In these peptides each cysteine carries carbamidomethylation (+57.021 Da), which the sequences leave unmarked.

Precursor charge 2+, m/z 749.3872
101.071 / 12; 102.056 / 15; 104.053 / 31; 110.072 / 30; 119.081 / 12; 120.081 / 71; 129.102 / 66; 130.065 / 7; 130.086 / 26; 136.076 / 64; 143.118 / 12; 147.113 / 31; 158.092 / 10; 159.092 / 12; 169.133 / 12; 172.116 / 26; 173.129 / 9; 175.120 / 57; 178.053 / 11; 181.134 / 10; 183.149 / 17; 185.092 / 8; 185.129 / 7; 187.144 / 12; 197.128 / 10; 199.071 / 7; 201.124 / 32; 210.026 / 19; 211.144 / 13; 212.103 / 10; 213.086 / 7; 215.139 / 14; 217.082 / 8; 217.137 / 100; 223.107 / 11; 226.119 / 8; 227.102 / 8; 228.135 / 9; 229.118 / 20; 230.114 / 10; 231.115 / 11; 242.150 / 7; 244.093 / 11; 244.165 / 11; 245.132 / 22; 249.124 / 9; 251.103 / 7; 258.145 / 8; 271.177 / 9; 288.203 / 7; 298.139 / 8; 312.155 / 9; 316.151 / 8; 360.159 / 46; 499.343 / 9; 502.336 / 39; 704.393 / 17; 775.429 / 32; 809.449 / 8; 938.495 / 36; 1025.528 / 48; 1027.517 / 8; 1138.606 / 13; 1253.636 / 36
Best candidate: MIDLSYASDTLIR
ID confidence: confident
Mass error: +3.6 ppm
Explained intensity: 56%
Backbone bonds with an ion: 9 of 12
Protein: Dipeptidase 3 (DPEP3, Q9H4B8)
Taxon: Homo sapiens
Precursor neutral mass: 1496.760 Da
Peak annotations: Imm-M = 104.053, Imm-Y = 136.076, y1-NH3 = 158.092, int LS-CO = 173.129, y1 = 175.120, int TL-CO = 187.144, int TL-H2O = 197.128, int DT-H2O = 199.071, int LS = 201.124, int TL = 215.139, int DT = 217.082, a2 = 217.137, int SY-CO = 223.107, int ID = 229.118, b2 = 245.132, int SY = 251.103, y2-NH3 = 271.177, y2 = 288.203, int DLS-H2O = 298.139, int DLS = 316.151, b3 = 360.159, y4 = 502.336, y6 = 704.393, y7 = 775.429, y8 = 938.495, y9 = 1025.528, y10 = 1138.606, y11 = 1253.636

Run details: The sample was taken from Homo sapiens. Sample details: material: ejaculated spermatozoa. Fragmentation technique: HCD.